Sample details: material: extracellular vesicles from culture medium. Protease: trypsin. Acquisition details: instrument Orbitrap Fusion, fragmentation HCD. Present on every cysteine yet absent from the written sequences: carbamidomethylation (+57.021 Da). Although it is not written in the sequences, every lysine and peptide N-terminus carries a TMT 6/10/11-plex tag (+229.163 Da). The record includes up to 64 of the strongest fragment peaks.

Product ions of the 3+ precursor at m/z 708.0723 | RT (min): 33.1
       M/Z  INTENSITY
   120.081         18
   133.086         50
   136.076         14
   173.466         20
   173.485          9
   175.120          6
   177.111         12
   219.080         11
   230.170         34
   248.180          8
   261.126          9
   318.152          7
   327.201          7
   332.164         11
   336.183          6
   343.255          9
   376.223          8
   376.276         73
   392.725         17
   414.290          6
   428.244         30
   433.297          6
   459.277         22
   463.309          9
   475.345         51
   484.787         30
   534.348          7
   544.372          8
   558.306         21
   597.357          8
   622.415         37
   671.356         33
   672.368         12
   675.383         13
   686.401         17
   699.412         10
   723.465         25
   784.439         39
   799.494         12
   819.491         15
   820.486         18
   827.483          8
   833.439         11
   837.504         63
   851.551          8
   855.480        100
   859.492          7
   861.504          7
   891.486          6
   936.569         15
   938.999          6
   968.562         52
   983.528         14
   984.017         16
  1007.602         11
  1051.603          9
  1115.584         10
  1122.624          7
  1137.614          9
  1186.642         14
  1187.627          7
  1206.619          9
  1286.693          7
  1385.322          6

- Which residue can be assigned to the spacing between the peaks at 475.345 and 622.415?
  The gap equals 147.070 and corresponds to phenylalanine (F), which has a residue mass of 147.068.

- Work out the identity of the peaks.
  [(376.276, "y1"), (475.345, "y2"), (622.415, "y3"), (723.465, "y4"), (837.504, "y5"), (936.569, "y6"), (1007.602, "y7"), (459.277, "b2"), (671.356, "b4"), (784.439, "b5"), (855.480, "b6"), (968.562, "b7"), (1115.584, "b8"), (1186.642, "b9"), (819.491, "y5-H2O"), (820.486, "y5-NH3"), (1137.614, "y8-NH3"), (1051.603, "b8-CH4SO"), (827.483, "a6"), (219.080, "internal-M[Oxidation]A"), (261.126, "internal-IM[Oxidation]"), (332.164, "internal-AIM[Oxidation]"), (120.081, "immonium F"), (230.170, "cleaved tag")]

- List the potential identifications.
  TQPDLAIM[Oxidation]AVNTFVK (confidence 0.99)